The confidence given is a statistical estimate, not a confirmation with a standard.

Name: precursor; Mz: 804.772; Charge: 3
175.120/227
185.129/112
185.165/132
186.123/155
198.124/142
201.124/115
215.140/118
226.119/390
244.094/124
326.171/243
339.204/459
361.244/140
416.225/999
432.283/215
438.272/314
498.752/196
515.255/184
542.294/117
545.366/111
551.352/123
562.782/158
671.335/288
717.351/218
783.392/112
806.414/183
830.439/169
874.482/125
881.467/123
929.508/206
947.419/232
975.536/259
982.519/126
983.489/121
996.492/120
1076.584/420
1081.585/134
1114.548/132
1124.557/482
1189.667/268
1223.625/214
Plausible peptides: {"K(cam)LGADEPLDAGVLTTDDVIATIK": "tentative, 50%", "(cam)-KLGADEPLDAGVLTTDDVIATIK": "speculative, 35%"}
Source protein: DNA-directed RNA polymerase subunit beta (rpoB, A0ABY6IC83) | Organism: Streptomyces peucetius | Neutral mass: 2411.294 Da
Labelled peaks under the best match:
185.129,internal IA
215.140,internal LT
244.094,internal GAD
326.171,internal PLD
339.204,b3-NH3
361.244,y3
432.283,y4
498.752,b9++
542.294,b5
545.366,y5
562.782,b11++
671.335,b6
874.482,y8
881.467,b8
975.536,y9
996.492,b9
1076.584,y10
1124.557,b11
1189.667,y11
1223.625,b12

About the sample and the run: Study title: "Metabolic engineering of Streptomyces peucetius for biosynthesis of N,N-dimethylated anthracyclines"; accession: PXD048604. Biological source: Streptomyces peucetius subsp. caesius. Digested with trypsin. The spectra come from Q Exactive HF, and fragmentation was by HCD.